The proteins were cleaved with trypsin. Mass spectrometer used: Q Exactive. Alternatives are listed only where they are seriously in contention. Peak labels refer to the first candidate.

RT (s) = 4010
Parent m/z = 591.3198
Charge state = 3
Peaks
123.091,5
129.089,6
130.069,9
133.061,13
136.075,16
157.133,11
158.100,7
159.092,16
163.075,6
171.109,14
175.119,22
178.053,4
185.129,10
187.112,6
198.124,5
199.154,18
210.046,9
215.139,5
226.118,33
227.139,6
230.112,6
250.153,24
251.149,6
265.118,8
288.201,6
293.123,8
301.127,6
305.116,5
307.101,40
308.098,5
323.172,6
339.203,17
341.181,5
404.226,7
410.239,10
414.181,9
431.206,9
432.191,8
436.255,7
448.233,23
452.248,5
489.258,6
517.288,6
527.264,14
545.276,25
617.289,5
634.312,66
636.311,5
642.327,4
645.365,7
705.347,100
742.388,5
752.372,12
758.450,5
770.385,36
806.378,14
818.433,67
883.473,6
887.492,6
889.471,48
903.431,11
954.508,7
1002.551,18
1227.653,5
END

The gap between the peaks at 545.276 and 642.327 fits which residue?
Gap of 97.051 observed, consistent with residue mass 97.053 for proline (P).

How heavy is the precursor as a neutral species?
Neutral mass: 1770.938 Da; formula: (m/z − 1.00728) × 3.

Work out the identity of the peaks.
- 157.133: LA-CO internal
- 159.092: immonium W
- 175.119: y(1)
- 185.129: LA internal
- 198.124: PQ-CO internal
- 215.139: TL internal
- 226.118: PQ internal
- 288.201: y(2)
- 339.203: LPQ internal
- 410.239: PQLA internal
- 414.181: b(4)-H2O
- 431.206: y(3)-NH3
- 432.191: b(4)
- 448.233: y(3)
- 527.264: b(5)-H2O
- 545.276: b(5)
- 617.289: y(4)-NH3
- 634.312: y(4)
- 642.327: b(6)
- 705.347: y(5)
- 742.388: a(7)
- 752.372: b(7)-H2O
- 770.385: b(7)
- 818.433: y(6)
- 883.473: b(8)
- 889.471: y(7)
- 954.508: b(9)
- 1002.551: y(8)
- 1227.653: y(10)

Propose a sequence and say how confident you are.
LGC[+57.0215]TLPQLAIAWC[+57.0215]LR (prob. 99%)

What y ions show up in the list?
y1, y2, y3, y4, y5, y6, y7, y8 and y10.

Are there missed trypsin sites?
Missed cleavages: none.

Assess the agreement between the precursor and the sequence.
The expected m/z is 591.3164, making the error +5.8 ppm.